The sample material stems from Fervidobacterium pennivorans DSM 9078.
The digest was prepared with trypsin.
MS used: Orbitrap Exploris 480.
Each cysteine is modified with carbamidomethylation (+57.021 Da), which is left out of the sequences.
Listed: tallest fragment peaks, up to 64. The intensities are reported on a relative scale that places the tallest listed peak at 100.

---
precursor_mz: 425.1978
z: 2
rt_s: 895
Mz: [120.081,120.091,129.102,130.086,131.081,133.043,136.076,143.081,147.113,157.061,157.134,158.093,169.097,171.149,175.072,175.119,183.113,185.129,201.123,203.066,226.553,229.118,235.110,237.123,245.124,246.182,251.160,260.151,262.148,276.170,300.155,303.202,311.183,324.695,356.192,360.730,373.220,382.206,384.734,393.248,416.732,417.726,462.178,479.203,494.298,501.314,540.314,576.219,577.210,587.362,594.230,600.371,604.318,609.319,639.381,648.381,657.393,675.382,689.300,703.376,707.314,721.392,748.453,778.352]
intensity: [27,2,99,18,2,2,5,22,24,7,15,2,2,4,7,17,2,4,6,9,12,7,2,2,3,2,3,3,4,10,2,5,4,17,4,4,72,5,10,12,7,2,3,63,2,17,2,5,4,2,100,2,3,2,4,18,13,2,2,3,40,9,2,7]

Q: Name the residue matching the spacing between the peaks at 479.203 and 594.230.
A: The match is aspartate (D): gap 115.027, residue mass 115.027.

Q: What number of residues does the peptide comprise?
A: 8 amino acid residues.

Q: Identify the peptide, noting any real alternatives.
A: AAIDGCSR
Probability correct: 0.99

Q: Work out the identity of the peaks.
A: y5 = 594.230 | y4 = 479.203 | y6 = 707.314 | b2 = 143.081 | y1 = 175.119 | y7 = 778.352 | y5-18 = 576.219 | y2 = 262.148 | y2-17 = 245.124 | y4-17 = 462.178 | y6-18 = 689.300 | internal-AID = 300.155 | y1-17 = 158.093 | immonium C(cam) = 133.043